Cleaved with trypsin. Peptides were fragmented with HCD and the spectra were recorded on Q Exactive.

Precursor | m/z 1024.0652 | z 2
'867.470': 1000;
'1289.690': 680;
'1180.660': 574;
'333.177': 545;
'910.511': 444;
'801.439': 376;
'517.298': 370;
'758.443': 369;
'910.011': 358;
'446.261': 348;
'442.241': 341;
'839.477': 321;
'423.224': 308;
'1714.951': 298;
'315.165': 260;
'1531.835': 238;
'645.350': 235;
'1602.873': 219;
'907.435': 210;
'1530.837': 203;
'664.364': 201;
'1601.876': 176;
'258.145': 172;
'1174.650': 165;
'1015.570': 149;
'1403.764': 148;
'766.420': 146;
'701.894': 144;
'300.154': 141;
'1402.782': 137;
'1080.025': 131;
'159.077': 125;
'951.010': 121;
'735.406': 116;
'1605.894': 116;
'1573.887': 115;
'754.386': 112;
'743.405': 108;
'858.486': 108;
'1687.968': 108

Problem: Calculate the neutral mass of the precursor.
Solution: 2046.116 Da, calculated as (m/z − 1.00728) × 2.

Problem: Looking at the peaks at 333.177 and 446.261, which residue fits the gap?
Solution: Observed 113.084, residue mass 113.084, matched to leucine or isoleucine (L/I).

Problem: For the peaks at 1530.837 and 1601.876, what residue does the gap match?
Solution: Measured gap 71.039 versus residue mass 71.037: a match to alanine (A).

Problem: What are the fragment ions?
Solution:
m/z 159.077: internal-AS
m/z 258.145: a3+
m/z 300.154: internal-LE(cam)
m/z 315.165: y2-H2O+
m/z 333.177: y2+
m/z 423.224: internal-PPLD
m/z 442.241: b4+
m/z 446.261: y3+
m/z 517.298: y4+
m/z 645.350: y5+
m/z 664.364: internal-PPLDLQ
m/z 701.894: b14++
m/z 754.386: b8+
m/z 758.443: y6+
m/z 801.439: b16++
m/z 839.477: a9+
m/z 867.470: b9+
m/z 910.011: y17++
m/z 910.511: y17++ M+1
m/z 951.010: b18++
m/z 1174.650: b12+
m/z 1180.660: y10+
m/z 1289.690: b13+
m/z 1402.782: b14+
m/z 1530.837: b15+
m/z 1531.835: b15+ M+1
m/z 1601.876: b16+
m/z 1602.873: b16+ M+1
m/z 1605.894: y15+
m/z 1714.951: b17+

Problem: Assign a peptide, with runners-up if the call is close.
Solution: VEGRPGASLPPLDLQALE(cam)K, fairly high, 90%

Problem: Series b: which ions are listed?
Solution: b4, b8, b9, b12, b13, b14, b15, b16, b17 and b18.

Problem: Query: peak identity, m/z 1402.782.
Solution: m/z: 1402.782 | Ion: b14+ | Description: the first 14 residues (VEGRPGASLPPLDL), charge 1+

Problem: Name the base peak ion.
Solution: The signal at m/z 867.470 corresponds to b9+, namely the first 9 residues (VEGRPGASL), charge 1+.

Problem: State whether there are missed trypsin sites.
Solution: Missed sites: 0.